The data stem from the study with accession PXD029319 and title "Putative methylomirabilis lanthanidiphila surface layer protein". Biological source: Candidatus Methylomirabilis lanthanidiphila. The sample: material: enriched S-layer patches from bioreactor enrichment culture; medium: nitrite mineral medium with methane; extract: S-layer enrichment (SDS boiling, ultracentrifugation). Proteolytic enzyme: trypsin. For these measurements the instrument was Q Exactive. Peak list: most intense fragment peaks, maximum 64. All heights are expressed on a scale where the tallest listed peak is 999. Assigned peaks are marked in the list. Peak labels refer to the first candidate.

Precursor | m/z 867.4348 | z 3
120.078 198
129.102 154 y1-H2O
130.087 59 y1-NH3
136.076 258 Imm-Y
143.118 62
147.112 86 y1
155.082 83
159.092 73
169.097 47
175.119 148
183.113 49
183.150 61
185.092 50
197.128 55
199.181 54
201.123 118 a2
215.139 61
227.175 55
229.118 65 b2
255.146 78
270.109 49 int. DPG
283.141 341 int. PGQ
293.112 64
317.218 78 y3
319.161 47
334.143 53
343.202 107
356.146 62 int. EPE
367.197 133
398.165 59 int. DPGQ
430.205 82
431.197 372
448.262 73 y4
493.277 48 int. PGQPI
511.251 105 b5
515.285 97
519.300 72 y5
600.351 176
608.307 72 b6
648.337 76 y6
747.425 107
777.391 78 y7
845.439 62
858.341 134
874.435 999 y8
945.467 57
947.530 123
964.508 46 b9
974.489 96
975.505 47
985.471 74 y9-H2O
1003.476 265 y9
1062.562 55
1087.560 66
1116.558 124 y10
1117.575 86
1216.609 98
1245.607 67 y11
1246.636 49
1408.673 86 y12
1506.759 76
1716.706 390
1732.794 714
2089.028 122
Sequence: IDPGQPIDKDLYELEPEEAMGIK (prob. 0.99)
Mods: none; Chemical formula: C115H182N26O40S; Cleavages seen: 15 of 22; Protein match: Glutamine synthetase (glnA, A0A564ZKI3); Protein positions: 388-410; Protein's organism: Candidatus Methylomirabilis; Stretches of unproven order: I1-D2, P3-Q5, I7-K9, D10-L11, G21-I22